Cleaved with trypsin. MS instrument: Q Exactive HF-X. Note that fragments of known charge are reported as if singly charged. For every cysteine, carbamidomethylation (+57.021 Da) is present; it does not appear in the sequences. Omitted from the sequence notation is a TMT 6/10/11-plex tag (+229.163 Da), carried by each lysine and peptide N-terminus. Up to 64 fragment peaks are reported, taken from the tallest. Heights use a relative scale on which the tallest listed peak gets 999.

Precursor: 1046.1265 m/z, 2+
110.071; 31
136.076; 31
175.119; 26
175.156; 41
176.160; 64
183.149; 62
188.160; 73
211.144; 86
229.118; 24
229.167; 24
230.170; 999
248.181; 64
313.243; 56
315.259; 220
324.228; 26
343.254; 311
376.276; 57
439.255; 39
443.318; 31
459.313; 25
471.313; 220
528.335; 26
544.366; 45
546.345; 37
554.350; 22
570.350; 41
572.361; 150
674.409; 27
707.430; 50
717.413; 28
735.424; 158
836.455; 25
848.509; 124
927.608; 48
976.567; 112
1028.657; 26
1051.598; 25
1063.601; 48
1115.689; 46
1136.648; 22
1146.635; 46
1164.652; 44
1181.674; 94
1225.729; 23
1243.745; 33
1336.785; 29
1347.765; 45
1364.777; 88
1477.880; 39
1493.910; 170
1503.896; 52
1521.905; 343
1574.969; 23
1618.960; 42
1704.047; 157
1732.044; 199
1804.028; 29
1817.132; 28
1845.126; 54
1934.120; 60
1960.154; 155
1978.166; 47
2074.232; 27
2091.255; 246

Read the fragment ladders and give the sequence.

With m/z 1046.1265 and charge 2+, the precursor has a neutral mass of 2090.238 Da.

Stepping through the y ions from the C-terminus, beginning from water plus a proton (19.018):
y(n) 570.350: +551.332 = unidentified residues
y(n) 927.608: +357.258 = K(+229.16)
y(n) 1028.657: +101.049 = T
y(n) 1115.689: +87.032 = S
y(n) 1243.745: +128.056 = Q
From the last y ion up to MH+: 847.50 = unidentified residues

b ions: N-terminus first, starting mass one proton (1.007):
b1 343.254: +342.247 = L/I with the terminal +229.16
b2 471.313: +128.059 = Q
b3 572.361: +101.048 = T
b4 735.424: +163.063 = Y
b5 848.509: +113.085 = L/I
b6 976.567: +128.058 = Q
b7 1063.601: +87.034 = S
b8 1164.652: +101.051 = T
b9 1521.905: +357.253 = K(+229.16)
b10 1618.960: +97.055 = P
b11 1732.044: +113.084 = L/I
b12 1845.126: +113.082 = L/I
b13 1960.154: +115.028 = D
Between the last b ion and the whole peptide (MH+ - H2O): 113.08 = L/I

Matched peptide: IQTYLQSTKPIIDL. Calculated mass: 2090.239 Da. Telling L from I takes more than these masses.

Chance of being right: 99%
Fragment ions:
230.170: whole tag
1521.905: b9
343.254: b1
2091.255: precursor
315.259: a1
471.313: b2
1732.044: b11
1493.910: a9
735.424: b4
1704.047: a11
1960.154: b13
572.361: b3
848.509: b5
976.567: b6
211.144: int(PI)
183.149: int(PI-CO)
1845.126: b12
1503.896: b9-H2O
707.430: a4
927.608: y6
1063.601: b7
1146.635: b8-H2O
1115.689: y8
544.366: a3
1164.652: b8
1618.960: b10
570.350: y5
439.255: int(PIID)
546.345: int(STK)
1243.745: y9
136.076: imm Y
443.318: a2
1817.132: a12
717.413: b4-H2O
674.409: int(QSTK)
324.228: int(PII)
1028.657: y7
528.335: int(STK-H2O)
459.313: int(TK)
229.118: y2-H2O
1225.729: y9-H2O
554.350: b3-H2O
1136.648: a8